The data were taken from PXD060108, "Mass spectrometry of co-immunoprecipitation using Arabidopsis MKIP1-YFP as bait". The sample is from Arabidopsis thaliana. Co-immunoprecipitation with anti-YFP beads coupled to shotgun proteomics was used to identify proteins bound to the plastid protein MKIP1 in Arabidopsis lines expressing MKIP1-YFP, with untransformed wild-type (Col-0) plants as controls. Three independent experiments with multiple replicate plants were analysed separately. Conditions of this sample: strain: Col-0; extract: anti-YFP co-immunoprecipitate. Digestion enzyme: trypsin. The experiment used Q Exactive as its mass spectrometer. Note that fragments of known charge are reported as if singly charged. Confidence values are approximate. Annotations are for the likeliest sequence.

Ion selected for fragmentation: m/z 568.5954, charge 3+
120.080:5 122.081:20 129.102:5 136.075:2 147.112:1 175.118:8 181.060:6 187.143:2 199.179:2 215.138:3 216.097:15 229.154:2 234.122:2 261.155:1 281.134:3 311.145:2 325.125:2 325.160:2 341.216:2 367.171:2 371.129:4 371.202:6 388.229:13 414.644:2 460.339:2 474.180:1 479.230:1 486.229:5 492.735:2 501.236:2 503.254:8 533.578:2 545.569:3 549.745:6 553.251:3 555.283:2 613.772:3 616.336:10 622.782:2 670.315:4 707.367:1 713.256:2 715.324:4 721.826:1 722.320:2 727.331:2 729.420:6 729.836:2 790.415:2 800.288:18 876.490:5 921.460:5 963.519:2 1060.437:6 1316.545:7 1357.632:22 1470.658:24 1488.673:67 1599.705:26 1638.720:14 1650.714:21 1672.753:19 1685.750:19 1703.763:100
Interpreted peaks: 120.080 is immonium F | 175.118 is y1 | 216.097 is b2 | 371.202 is y3-NH3 | 388.229 is y3 | 486.229 is y4-NH3 | 503.254 is y4 | 613.772 is y10-H2O++ | 616.336 is y5 | 622.782 is y10++ | 670.315 is y11-H2O++ | 729.420 is y6 | 876.490 is y7 | 963.519 is y8 | 1316.545 is b11 | 1357.632 is y11 | 1470.658 is y12-H2O | 1488.673 is y12 | 1599.705 is y13-NH3 | 1703.763 is prec
Proposed peptides: {"SQMLENSFLIDNVR + a calcium ion in place of two protons (+37.947 Da) (site open)": "fairly confident"}
Protein: Maturase K (matK, P56784) | Protein's organism: Arabidopsis thaliana | Precursor neutral mass: 1702.764 Da